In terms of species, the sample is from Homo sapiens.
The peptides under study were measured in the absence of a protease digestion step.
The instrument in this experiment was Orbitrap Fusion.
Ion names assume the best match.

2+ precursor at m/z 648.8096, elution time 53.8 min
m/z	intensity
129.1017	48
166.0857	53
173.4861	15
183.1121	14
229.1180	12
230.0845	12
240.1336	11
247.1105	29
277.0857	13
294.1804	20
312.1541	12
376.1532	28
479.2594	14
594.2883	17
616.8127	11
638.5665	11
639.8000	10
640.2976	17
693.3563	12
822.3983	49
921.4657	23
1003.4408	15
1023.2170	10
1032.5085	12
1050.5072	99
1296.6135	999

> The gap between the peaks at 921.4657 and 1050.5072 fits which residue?
Delta = 129.0415; match: glutamate (E) (residue mass 129.0426).

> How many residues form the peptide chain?
Residue count: 11.

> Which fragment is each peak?
166.0857 y1 +F, 294.1804 y2 +K, 479.2594 y4 +GQ, 594.2883 y5 +D, 693.3563 y6 +V, 822.3983 y7 +E, 921.4657 y8 +V, 1050.5072 y9 +E, 247.1105 b2 +VM[Oxidation], 376.1532 b3 +E, 1003.4408 b9, 183.1121 b2-CH4SO, 312.1541 b3-CH4SO, 616.8127 parent-CH4SO++, 639.8000 parent-H2O++, 640.2976 parent-NH3++, 1296.6135 parent

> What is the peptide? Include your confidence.
VM[Oxidation]EVEVDGQKF
ID confidence: confident

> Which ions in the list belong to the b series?
b2, b3 and b9.

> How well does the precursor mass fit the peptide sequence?
Calc. m/z 648.8107, error -1.6 ppm.

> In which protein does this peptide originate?
Spermatid perinuclear RNA-binding protein (STRBP, Q96SI9), residues 542 to 552 (not unique: other genes encoding it, 1).

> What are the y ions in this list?
y1, y2, y4, y5, y6, y7, y8 and y9.